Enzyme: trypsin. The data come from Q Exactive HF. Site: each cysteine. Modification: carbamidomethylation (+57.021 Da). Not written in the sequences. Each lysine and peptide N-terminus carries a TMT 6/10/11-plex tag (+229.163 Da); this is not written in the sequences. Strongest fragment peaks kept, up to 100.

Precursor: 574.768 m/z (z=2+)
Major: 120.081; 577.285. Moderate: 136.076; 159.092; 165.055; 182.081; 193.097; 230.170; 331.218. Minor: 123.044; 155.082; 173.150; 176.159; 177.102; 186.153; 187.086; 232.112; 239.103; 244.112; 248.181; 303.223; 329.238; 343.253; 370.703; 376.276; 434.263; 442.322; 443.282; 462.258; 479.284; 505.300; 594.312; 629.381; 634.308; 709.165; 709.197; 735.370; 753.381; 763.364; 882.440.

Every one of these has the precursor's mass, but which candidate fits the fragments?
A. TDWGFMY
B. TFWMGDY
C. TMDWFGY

Choose C, TMDWFGY.

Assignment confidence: very strong
Fragment ions:
y1	182.081
y2	239.103
b1	331.218
b2	462.258
b3	577.285
b4	763.364
a1	303.223
a2	434.263
a4	735.370
imm(F)	120.081
imm(Y)	136.076
imm(W)	159.092
whole tag	230.170